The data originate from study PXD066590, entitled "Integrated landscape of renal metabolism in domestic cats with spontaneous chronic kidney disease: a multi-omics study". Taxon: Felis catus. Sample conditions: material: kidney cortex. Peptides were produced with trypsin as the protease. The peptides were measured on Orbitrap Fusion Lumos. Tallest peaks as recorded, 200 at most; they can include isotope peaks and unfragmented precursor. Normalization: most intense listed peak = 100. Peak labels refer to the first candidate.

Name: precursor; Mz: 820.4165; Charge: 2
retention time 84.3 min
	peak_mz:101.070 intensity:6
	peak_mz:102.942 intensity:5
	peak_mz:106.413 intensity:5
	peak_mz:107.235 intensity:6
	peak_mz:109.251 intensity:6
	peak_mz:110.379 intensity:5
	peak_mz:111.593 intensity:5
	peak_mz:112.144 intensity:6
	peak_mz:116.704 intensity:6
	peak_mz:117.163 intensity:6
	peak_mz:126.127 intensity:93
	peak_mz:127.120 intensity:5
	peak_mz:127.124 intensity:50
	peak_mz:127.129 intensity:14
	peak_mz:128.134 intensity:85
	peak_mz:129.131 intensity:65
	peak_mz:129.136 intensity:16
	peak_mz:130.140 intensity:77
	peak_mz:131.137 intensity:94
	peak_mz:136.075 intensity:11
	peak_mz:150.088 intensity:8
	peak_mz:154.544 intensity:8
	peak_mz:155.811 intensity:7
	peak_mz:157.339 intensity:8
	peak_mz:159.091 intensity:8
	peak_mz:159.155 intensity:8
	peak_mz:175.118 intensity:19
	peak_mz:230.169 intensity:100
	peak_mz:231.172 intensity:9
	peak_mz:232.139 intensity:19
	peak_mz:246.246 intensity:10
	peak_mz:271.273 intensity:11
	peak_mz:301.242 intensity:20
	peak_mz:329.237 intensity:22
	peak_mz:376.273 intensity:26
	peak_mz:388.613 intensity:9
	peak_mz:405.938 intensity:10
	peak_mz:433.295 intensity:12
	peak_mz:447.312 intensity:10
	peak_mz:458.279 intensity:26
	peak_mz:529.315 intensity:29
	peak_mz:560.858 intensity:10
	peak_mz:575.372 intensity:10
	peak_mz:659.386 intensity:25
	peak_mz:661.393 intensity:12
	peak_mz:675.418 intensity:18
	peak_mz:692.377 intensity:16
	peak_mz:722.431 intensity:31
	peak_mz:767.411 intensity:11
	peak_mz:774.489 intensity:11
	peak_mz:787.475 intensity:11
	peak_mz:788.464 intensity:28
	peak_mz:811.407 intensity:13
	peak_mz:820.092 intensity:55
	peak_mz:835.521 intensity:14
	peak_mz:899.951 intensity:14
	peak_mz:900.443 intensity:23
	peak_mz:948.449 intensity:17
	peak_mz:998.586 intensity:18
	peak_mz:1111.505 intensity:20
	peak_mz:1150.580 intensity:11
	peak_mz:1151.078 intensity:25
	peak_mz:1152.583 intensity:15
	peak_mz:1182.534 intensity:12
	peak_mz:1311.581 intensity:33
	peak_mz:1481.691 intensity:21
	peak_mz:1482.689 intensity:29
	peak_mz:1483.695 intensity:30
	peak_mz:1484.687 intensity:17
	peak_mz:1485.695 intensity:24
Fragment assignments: 230.169 is cleaved tag; 131.137 is reporter; 126.127 is reporter; 128.134 is reporter; 130.140 is reporter; 129.131 is reporter; 127.124 is reporter; 1311.581 is y11; 529.315 is b3; 458.279 is b2; 329.237 is b1; 1111.505 is y9; 301.242 is a1; 175.118 is y1; 232.139 is y2; 948.449 is y8; 129.136 is reporter; 692.377 is b4; 127.129 is reporter; 811.407 is prec-H2O 2+; 136.075 is immonium Y; 231.172 is cleaved tag 13C; 159.091 is immonium W; 101.070 is immonium Q; 127.120 is reporter
Candidates, best first:
- (+229.16)-VEAYQWSVSEGR, probability 99%
Modified residues: a TMT 6/10/11-plex tag on the N-terminus; Calculated monoisotopic mass: 1638.8205 Da; Explained intensity: 57%; Cleavages seen: 6 of 11; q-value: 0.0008; Protein: Phospholipase A2 activating protein (PLAA, A0ABI7YV21); Residues: 362-373; Species: Felis catus